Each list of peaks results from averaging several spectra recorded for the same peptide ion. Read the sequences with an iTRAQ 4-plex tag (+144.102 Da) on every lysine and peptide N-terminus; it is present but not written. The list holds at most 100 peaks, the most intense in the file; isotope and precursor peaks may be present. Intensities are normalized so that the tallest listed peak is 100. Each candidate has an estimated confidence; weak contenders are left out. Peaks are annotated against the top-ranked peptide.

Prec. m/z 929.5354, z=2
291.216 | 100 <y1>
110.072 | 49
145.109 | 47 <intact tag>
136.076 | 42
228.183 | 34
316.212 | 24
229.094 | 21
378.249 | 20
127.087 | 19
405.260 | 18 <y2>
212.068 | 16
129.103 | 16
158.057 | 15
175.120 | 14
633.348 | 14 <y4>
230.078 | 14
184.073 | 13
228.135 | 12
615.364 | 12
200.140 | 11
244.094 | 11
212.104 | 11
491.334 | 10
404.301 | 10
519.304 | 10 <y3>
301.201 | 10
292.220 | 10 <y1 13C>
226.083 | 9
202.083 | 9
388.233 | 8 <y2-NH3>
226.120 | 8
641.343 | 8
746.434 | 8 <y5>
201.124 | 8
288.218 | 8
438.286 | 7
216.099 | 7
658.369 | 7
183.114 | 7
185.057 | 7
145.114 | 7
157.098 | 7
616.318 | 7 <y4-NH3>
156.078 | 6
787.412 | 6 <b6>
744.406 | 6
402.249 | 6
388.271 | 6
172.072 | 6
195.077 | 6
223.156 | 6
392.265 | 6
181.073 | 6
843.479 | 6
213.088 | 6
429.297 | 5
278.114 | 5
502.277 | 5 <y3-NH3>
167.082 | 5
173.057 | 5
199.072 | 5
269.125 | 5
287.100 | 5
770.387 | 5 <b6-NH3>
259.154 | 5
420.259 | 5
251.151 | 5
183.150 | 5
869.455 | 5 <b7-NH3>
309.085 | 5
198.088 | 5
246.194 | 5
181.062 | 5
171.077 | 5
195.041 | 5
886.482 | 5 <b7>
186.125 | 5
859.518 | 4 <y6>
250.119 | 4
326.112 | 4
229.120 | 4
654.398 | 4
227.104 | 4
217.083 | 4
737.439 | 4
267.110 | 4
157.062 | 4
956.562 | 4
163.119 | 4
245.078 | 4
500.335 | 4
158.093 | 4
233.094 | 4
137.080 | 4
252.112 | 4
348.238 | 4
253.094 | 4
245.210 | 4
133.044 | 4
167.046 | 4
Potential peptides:
1) DVNSLNVIILNNNK 0.99
Chemical formula: C75[13C]6H140N22[15N]2O25 | Theoretical neutral mass: 1857.0563 Da | Backbone bonds with an ion: 8 of 13 | Residues whose order the peaks leave open: D1-N6

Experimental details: Sample source (organism): Plasmodium falciparum. The method of fragmentation was HCD.